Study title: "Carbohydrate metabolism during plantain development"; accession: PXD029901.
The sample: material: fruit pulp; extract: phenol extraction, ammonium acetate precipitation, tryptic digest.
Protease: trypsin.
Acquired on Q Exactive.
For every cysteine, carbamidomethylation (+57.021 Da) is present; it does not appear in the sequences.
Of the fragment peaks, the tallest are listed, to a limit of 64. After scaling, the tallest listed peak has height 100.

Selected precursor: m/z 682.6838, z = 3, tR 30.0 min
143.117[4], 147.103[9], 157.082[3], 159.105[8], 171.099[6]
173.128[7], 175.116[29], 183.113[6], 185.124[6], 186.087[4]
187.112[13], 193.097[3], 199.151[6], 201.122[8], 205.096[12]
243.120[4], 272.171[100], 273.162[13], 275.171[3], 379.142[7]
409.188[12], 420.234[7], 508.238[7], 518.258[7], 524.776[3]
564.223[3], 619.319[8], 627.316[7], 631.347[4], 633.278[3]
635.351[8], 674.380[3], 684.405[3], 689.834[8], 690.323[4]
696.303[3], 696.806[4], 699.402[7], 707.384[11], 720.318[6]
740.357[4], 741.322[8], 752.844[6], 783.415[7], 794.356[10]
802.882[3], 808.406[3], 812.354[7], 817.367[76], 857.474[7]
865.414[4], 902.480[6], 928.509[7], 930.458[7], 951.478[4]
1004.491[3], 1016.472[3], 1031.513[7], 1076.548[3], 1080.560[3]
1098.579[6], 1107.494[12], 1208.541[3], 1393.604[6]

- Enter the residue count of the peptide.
  19 amino acid residues.

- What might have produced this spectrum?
  KQDITITGASTLPSDEVDR
Reliability: firm, 99%

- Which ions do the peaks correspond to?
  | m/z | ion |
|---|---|
| 817.367 | y7 |
| 175.116 | y1 |
| 409.188 | y7(2+) |
| 707.384 | b14(2+) |
| 420.234 | b8-H2O(2+) |
| 1031.513 | y9 |
| 857.474 | b8 |
| 783.415 | b7-NH3 |
| 930.458 | y8 |
| 518.258 | y4 |
| 928.509 | b9 |
| 699.402 | b6 |
| 1098.579 | b11-H2O |
| 720.318 | y6 |
| 633.278 | y5 |

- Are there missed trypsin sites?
  Yes; the enzyme missed 1, after K1.

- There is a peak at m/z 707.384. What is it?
  m/z 707.384 is b14(2+): the first 14 residues (KQDITITGASTLPS), charge 2+.

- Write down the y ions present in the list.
  y1, y4, y5, y6, y7, y8 and y9.

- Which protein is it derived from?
  (wild Malaysian banana) hypothetical protein (GSMUA_176280.1, A0A804JM06, Musa acuminata), residues 556 to 574 (not unique: other genes encoding it, 1).